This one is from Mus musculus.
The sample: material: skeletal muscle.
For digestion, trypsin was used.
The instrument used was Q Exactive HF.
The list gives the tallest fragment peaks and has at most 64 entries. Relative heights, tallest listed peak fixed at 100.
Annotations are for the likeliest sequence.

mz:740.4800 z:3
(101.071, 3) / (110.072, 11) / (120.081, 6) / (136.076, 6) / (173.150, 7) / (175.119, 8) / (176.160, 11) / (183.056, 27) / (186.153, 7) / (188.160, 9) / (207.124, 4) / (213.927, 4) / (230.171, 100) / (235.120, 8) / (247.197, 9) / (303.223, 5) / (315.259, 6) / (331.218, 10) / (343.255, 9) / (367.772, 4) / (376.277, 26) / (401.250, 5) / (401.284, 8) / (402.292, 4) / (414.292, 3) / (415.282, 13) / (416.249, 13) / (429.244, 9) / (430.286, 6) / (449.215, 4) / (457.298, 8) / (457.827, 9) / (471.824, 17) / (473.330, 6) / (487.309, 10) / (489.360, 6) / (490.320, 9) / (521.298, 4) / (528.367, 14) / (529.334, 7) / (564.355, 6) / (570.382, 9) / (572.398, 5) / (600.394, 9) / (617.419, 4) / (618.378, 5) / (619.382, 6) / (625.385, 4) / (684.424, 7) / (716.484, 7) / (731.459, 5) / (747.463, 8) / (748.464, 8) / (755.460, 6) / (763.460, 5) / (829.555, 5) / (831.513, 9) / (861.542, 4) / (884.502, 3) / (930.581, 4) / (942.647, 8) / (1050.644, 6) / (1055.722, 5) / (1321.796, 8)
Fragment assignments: 376.277 (y1), 489.360 (y2), 617.419 (y3), 831.513 (y5), 930.581 (y6), 829.555 (b3), 415.282 (b3++), 942.647 (b4), 471.824 (b4++), 1055.722 (b5), 528.367 (b5++), 600.394 (y3-NH3), 331.218 (a1), 449.215 (int. PHVD), 101.071 (imm Q), 110.072 (imm H), 230.171 (cleaved tag)
Suggested sequence: [TMT6plex]-EK[TMT6plex]LILPHVDVQLK[TMT6plex] (0.99)
Mods: a TMT 6/10/11-plex tag on the N-terminus, a TMT 6/10/11-plex tag on K2 and a TMT 6/10/11-plex tag on K13; Precursor error: +7.2 ppm; Matched intensity: 43%; Backbone bonds with an ion: 8 of 12; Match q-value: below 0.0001; From protein: Isocitrate dehydrogenase [NADP], mitochondrial (Idh2, P54071); Measured neutral mass: 2218.418 Da; Order taken from the database: E1-L3, P6-H7, D9-V10